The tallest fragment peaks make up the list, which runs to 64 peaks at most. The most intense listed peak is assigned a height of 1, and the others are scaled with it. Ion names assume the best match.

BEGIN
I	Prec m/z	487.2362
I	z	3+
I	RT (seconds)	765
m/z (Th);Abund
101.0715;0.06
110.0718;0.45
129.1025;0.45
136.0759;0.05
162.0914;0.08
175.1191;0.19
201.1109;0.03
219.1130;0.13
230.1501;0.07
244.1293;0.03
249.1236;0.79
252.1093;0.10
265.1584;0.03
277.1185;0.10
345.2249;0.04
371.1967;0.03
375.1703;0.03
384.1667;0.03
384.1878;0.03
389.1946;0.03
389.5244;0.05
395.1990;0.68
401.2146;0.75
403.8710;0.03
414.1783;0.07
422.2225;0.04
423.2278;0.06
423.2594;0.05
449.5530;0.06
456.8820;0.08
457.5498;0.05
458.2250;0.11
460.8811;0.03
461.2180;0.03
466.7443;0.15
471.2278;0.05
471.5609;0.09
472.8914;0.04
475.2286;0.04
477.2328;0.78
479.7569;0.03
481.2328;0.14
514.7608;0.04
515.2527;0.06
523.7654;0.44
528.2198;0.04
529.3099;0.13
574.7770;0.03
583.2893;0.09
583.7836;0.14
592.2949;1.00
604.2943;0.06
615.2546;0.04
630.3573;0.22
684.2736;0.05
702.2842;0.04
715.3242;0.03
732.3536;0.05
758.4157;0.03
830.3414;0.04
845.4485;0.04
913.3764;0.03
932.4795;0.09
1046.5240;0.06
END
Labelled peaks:
  175.1191 y1 +R
  401.2146 y3 +PE
  201.1109 y3(2+)
  529.3099 y4 +K
  265.1584 y4(2+)
  630.3573 y5 +T
  758.4157 y6 +Q
  845.4485 y7 +S
  423.2278 y7(2+)
  932.4795 y8 +S
  466.7443 y8(2+)
  1046.5240 y9 +N
  523.7654 y9(2+)
  592.2949 y10(2+) +H
  395.1990 y10(3+)
  449.5530 y11(3+) +Y
  277.1185 b2 +(+26.02)-SY
  414.1783 b3 +H
  528.2198 b4 +N
  615.2546 b5 +S
  702.2842 b6 +S
  830.3414 b7 +Q
  384.1878 y3-NH3
  371.1967 y6-NH3(2+)
  514.7608 y9-H2O(2+)
  515.2527 y9-NH3(2+)
  583.2893 y10-H2O(2+)
  583.7836 y10-NH3(2+)
  684.2736 b6-H2O
  913.3764 b8-H2O
  249.1236 a2
  481.2328 parent-H2O(3+)
  230.1501 internal-TK
  252.1093 internal-HN
  101.0715 immonium Q
  110.0718 immonium H
  136.0759 immonium Y
Candidates:
1) (+26.02)-SYHNSSQTKPER [65%]
Neutral mass: 1458.687 Da

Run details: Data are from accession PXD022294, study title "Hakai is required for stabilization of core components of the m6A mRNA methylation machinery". Sample: Drosophila melanogaster. Recorded for this sample: strain: S2R+; material: cells; silac mix: Hakai knockdown (heavy) vs lacZ control knockdown (light), forward. Peptides were generated by digestion with trypsin. The mass spectrometer used was Q Exactive Plus, with HCD as the fragmentation method.